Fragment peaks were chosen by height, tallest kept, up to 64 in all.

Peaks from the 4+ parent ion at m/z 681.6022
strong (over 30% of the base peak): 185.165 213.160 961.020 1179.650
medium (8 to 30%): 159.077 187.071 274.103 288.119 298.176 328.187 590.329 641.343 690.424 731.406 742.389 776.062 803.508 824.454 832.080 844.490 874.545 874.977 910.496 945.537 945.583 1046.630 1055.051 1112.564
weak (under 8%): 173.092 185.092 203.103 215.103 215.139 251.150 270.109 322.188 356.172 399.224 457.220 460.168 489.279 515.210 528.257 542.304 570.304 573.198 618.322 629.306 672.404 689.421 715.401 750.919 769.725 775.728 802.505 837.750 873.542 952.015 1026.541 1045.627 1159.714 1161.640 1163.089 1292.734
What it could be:
1. IVDATDGMTATFAHIPHTILENISR: 0.99
Modified residues: none
Formula: C119H191N33O38S
Share of listed intensity explained: 74%
Cleavages seen: 19 of 24
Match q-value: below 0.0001
Assignments: 159.08 is DA-CO internal, 173.09 is AT internal, 185.17 is a2, 187.07 is DA internal, 213.16 is b2, 215.10 is VD internal, 215.14 is TI internal, 251.15 is HI internal, 270.11 is DAT-H2O internal, 274.10 is TDG internal, 288.12 is DAT internal, 322.19 is AHI internal, 328.19 is b3, 356.17 is FAH internal, 399.22 is b4, 457.22 is TFAH internal, 489.28 is y4, 590.33 is y10(2+), 618.32 is y5, 715.40 is y12(2+), 731.41 is y6, 750.92 is y13(2+), 775.73 is y21(3+), 776.06 is y21(3+) 13C, 824.45 is y14(2+), 837.75 is y23(3+), 844.49 is y7, 874.98 is y15(2+), 910.50 is y16(2+), 945.54 is y8, 952.02 is y17-H2O(2+), 961.02 is y17(2+), 1026.54 is y18(2+), 1055.05 is y19(2+), 1112.56 is y20(2+), 1161.64 is y10-H2O, 1163.09 is y21(2+), 1179.65 is y10, 1292.73 is y11

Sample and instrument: The study's record names Sulfurospirillum multivorans and Sulfurospirillum cavolei NBRC 109482. Digestion enzyme: trypsin. Instrument = Orbitrap Fusion; fragmentation = HCD.